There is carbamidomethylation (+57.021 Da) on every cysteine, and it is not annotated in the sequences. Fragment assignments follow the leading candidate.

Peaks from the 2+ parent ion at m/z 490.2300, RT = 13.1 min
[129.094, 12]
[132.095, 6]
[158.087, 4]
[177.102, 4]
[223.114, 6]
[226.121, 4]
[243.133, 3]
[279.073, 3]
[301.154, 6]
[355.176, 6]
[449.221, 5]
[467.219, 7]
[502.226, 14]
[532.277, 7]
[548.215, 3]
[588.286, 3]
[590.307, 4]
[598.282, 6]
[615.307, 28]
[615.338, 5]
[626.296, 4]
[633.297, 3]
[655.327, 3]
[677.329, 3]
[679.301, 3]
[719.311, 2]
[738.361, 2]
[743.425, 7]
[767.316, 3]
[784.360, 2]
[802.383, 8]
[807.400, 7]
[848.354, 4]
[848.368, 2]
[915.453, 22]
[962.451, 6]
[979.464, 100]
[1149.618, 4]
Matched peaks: 532.277 -> y4, 679.301 -> y5 +M[+15.9949], 807.400 -> y6 +K, 301.154 -> b3 +GDK, 719.311 -> b6 +M[+15.9949]RD, 848.354 -> b7 +E, 243.133 -> y2-H2O, 615.307 -> y5-CH4SO, 784.360 -> b7-CH4SO
Best match: GDKM[+15.9949]RDEL [probable]
Monoisotopic mass: 978.4440 Da
Precursor error: +1.4 ppm
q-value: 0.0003
Protein match: Serpin H1 (Serpinh1, P19324)
Protein's organism: Mus musculus
Observed mass: 978.445 Da
Order taken from the database: G1-D2, R5-D6

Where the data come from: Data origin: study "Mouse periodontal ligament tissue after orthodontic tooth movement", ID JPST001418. The analysed material came from Mus musculus. Sample conditions: strain: C57BL/6J; material: periodontal ligament, distal side (tension); treatment: orthodontic tooth movement (Ni-Ti coil spring, 25 gf); time: 14 days. Protease: trypsin. Measured on TripleTOF 5600.